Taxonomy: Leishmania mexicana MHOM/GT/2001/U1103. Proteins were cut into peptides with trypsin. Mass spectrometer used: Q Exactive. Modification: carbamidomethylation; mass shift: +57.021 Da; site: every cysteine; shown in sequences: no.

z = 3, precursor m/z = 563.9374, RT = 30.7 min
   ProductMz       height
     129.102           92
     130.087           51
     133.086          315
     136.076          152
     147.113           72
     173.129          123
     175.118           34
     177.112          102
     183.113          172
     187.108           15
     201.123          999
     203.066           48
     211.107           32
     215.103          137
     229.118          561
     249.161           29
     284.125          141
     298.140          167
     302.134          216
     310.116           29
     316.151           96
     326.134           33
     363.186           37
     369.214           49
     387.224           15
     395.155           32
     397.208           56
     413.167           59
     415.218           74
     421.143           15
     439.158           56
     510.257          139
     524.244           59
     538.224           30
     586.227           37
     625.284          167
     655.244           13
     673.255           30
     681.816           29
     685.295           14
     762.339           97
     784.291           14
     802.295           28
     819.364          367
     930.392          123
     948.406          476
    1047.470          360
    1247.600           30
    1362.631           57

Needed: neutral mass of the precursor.
1688.790 Da, calculated as (m/z − 1.00728) × 3.

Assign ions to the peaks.
y1 +K (147.113); y3 +SE (363.186); y4 +F (510.257); y5 +D (625.284); y6 +H (762.339); y7 +G (819.364); y8 +E (948.406); y9 +V (1047.470); y9++ (524.244); y11 +SL (1247.600); y12 +D (1362.631); y12++ (681.816); b2 +VE (229.118); y1-H2O (129.102); y1-NH3 (130.087); y8-H2O (930.392); b2-H2O (211.107); a2 (201.123); internal VD-CO (187.108); internal DS (203.066); internal VD (215.103); internal VDS-H2O (284.125); internal DSL-H2O (298.140); internal VDS (302.134); internal GHD (310.116); internal DSL (316.151); internal VDSL (415.218); internal EGHD (439.158)

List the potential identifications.
VEVDSLVEGHDFSEK - 99%

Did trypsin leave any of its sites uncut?
Zero missed sites.

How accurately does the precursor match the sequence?
+0.6 ppm, based on a calculated m/z of 563.9371.

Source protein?
Glucose-regulated protein 78 (LMXM_28_1200, E9AZT9), residues 312 to 326.

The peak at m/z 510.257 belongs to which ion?
At m/z 510.257 the ion is y4, which denotes the last 4 residues (FSEK), charge 1+.